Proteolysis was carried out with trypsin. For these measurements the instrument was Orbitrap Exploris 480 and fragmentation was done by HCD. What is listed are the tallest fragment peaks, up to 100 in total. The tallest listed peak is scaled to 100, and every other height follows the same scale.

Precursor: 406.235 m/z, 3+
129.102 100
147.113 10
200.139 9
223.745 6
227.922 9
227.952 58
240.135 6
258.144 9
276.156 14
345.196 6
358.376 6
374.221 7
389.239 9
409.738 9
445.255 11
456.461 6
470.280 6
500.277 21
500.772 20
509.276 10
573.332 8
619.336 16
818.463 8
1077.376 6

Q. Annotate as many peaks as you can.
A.
ion	m/z
y1	147.113
y2	276.156
y3	389.239
y5	619.336
y6(2+)	374.221
y7	818.463
y7(2+)	409.738
y8(2+)	445.255
y9(2+)	509.276
y10(2+)	573.332
b2	200.139
b5	470.280
y1-18	129.102
y2-18	258.144
y4-18	500.277
y9-17(2+)	500.772

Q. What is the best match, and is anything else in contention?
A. AKQAAKTEIEK (secure)